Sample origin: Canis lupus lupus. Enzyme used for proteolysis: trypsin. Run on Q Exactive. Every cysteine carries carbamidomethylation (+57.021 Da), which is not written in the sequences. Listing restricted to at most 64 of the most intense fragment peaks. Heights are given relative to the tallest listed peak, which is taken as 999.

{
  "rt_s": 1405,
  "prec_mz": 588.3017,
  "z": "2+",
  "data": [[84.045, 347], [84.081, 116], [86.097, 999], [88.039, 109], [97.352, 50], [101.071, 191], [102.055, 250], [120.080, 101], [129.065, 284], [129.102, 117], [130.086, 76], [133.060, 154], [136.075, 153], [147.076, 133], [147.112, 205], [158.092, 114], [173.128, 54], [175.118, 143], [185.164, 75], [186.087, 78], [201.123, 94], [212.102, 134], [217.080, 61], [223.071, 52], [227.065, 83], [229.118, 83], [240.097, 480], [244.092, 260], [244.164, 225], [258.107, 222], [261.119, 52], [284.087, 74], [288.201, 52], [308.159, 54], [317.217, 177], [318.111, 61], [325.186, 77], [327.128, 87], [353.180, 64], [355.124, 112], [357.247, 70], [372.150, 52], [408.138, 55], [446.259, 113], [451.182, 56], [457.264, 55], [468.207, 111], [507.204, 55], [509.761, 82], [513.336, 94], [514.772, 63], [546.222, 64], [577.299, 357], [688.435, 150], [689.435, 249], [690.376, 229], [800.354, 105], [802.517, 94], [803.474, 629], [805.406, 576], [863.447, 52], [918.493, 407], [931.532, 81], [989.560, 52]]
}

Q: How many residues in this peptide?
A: 10 amino acid residues.

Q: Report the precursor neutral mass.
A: The expression (m/z − 1.00728) × 2 evaluates to 1174.589 Da.

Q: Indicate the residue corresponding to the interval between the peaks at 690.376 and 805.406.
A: The residue mass of aspartate (D) is 115.027, which matches the gap of 115.030.

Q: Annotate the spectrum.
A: y1 +K = 147.112; y3 +GI = 317.217; y4 +E = 446.259; y5 +M = 577.299; y6 +I = 690.376; y7 +D = 805.406; y8 +I = 918.493; b2 +EQ = 258.107; y1-H2O = 129.102; y1-NH3 = 130.086; y9-H2O++ = 514.772; b2-H2O = 240.097; b3-H2O = 353.180; b4-H2O = 468.207; a1 = 102.055; internal ID-CO = 201.123; internal ID = 229.118; internal MEG = 318.111; imm E-H2O = 84.045; imm K-NH3 = 84.081; imm L/I = 86.097; imm D = 88.039; imm Q = 101.071

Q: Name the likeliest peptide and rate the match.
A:
#1 EQIDIMEGIK (very strong)

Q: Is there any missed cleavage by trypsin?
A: It has none.

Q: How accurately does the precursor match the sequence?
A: Error in ppm: -1.3 (calculated m/z 588.3025).